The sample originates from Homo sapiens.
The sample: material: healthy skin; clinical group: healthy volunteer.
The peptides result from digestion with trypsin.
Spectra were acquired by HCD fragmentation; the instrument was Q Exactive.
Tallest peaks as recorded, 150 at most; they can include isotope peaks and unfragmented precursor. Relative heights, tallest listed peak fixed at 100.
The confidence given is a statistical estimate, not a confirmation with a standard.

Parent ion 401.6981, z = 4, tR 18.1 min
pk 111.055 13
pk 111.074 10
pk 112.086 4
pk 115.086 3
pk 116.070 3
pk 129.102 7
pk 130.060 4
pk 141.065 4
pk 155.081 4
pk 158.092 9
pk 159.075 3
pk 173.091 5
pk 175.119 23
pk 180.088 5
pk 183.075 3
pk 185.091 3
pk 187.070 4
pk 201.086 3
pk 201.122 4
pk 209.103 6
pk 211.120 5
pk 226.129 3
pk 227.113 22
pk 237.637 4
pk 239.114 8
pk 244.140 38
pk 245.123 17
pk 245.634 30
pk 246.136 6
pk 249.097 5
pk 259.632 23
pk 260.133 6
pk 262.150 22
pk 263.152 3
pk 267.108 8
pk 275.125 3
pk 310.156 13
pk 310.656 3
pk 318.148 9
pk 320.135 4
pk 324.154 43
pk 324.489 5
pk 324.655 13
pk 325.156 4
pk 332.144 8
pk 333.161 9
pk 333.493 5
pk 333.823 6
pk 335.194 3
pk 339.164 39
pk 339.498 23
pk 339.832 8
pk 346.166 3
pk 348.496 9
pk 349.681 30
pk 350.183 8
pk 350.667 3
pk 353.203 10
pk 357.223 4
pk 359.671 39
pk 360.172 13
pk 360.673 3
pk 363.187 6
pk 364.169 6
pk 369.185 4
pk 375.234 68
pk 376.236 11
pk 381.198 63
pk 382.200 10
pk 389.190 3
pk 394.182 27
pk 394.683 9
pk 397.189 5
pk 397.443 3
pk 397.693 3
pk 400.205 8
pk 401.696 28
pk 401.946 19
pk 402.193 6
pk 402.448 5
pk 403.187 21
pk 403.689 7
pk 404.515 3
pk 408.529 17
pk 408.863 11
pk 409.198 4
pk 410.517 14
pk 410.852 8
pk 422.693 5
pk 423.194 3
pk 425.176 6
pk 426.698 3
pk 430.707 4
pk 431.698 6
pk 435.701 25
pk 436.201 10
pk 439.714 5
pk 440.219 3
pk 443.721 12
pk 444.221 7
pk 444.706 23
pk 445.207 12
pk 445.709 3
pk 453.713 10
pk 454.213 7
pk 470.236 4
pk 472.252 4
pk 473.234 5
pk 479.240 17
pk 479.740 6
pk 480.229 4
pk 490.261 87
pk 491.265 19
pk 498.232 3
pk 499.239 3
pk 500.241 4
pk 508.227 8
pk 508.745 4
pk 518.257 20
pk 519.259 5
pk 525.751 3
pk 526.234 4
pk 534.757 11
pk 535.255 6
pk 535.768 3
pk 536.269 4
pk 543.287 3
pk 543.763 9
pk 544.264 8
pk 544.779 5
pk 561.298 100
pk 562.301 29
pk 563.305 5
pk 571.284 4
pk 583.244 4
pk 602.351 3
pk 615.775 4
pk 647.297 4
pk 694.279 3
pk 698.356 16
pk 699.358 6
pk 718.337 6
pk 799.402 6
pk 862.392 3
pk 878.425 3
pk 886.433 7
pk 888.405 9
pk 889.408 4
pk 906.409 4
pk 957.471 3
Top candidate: SRHHEASTHADISR
Certainty: very high, 99%
Theoretical neutral mass: 1602.7611 Da; Bond coverage: 12 of 13; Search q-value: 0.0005; Precursor neutral mass: 1602.763 Da; Specificity: one end was not made by the enzyme
Peak identities:
ion	m/z
immonium R-NH3	112.086
internal-AS-H2O	141.065
y1-NH3	158.092
internal-AS	159.075
internal-EA-CO	173.091
y1	175.119
internal-EA-H2O	183.075
internal-AD	187.070
internal-EA	201.086
internal-IS	201.122
internal-HA	209.103
internal-TH-CO	211.120
b2-H2O	226.129
b2-NH3	227.113
internal-TH	239.114
b2	244.140
y2-NH3	245.123
y4²⁺	245.634
y4²⁺ isotope	246.136
internal-HE-H2O	249.097
b4²⁺	259.632
b4²⁺ isotope	260.133
y2	262.150
y2 isotope	263.152
internal-HE	267.108
internal-HH	275.125
b5²⁺	324.154
b5²⁺ isotope	324.655
b5²⁺ 2nd isotope	325.156
b9³⁺	348.496
y6²⁺	349.681
y6²⁺ isotope	350.183
b6-H2O²⁺	350.667
a3	353.203
y3-H2O	357.223
b6²⁺	359.671
b6²⁺ isotope	360.172
b6²⁺ 2nd isotope	360.673
b3-H2O	363.187
b3-NH3	364.169
y3	375.234
y3 isotope	376.236
b3	381.198
b3 isotope	382.200
b7-H2O²⁺	394.182
b7-H2O²⁺ isotope	394.683
p-NH3⁴⁺	397.443
p-NH3⁴⁺ isotope	397.693
p⁴⁺	401.696
p⁴⁺ isotope	401.946
p⁴⁺ 2nd isotope	402.193
p⁴⁺ 3rd isotope	402.448
y11³⁺	408.529
y11³⁺ isotope	408.863
y11³⁺ 2nd isotope	409.198
b11³⁺	410.517
b11³⁺ isotope	410.852
internal-HEAS	425.176
y8²⁺	443.721
y8²⁺ isotope	444.221
b8-H2O²⁺	444.706
b8-H2O²⁺ isotope	445.207
b8-H2O²⁺ 2nd isotope	445.709
b8²⁺	453.713
b8²⁺ isotope	454.213
y9-H2O²⁺	470.236
y4-H2O	472.252
y4-NH3	473.234
y9²⁺	479.240
y9²⁺ isotope	479.740
y4	490.261
y4 isotope	491.265
b4-H2O	500.241
b4	518.257
b4 isotope	519.259
y10-H2O²⁺	534.757
p³⁺	535.255
y5-H2O	543.287
y10²⁺	543.763
y10²⁺ isotope	544.264
y5	561.298
y5 isotope	562.301
y5 2nd isotope	563.305
b5	647.297
y6	698.356
y6 isotope	699.358
b6	718.337
y7	799.402
a8	878.425
y8	886.433
b8-H2O	888.405
b8-H2O isotope	889.408
b8	906.409
y9	957.471